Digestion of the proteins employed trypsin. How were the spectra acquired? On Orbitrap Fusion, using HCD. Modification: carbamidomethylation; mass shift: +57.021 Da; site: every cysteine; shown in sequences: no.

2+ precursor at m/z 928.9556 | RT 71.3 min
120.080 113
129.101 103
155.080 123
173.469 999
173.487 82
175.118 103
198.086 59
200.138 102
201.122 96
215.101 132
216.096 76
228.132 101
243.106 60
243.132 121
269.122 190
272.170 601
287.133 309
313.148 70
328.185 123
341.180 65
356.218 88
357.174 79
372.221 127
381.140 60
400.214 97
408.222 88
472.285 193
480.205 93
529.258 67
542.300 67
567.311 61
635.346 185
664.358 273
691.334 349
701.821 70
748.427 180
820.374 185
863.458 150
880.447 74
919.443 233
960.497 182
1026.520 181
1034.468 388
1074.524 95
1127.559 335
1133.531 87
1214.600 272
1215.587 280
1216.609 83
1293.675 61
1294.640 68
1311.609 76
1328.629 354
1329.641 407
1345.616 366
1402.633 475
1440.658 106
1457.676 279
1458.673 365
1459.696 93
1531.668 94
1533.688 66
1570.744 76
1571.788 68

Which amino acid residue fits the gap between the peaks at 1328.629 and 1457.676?
A residue mass of 129.043, that of glutamate (E), matches the observed gap of 129.047.

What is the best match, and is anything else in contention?
ATNLENSTYDLYSIPR (confidence 99%)

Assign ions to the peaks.
175.118 is y1; 272.170 is y2; 472.285 is y4; 635.346 is y5; 748.427 is y6; 863.458 is y7; 1026.520 is y8; 1127.559 is y9; 1214.600 is y10; 1328.629 is y11; 1457.676 is y12; 1570.744 is y13; 287.133 is b3; 400.214 is b4; 529.258 is b5; 1311.609 is y11-NH3; 1440.658 is y12-NH3; 155.080 is b2-H2O; 269.122 is b3-H2O; 372.221 is a4; 357.174 is int. NLE; 1329.641 is y11 13C; 1458.673 is y12 13C

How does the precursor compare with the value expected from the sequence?
Calc. m/z 928.9549, error +0.8 ppm.

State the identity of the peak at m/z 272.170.
m/z 272.170 represents y2, namely the last 2 residues (PR), charge 1+.

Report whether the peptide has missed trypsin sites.
The peptide contains none.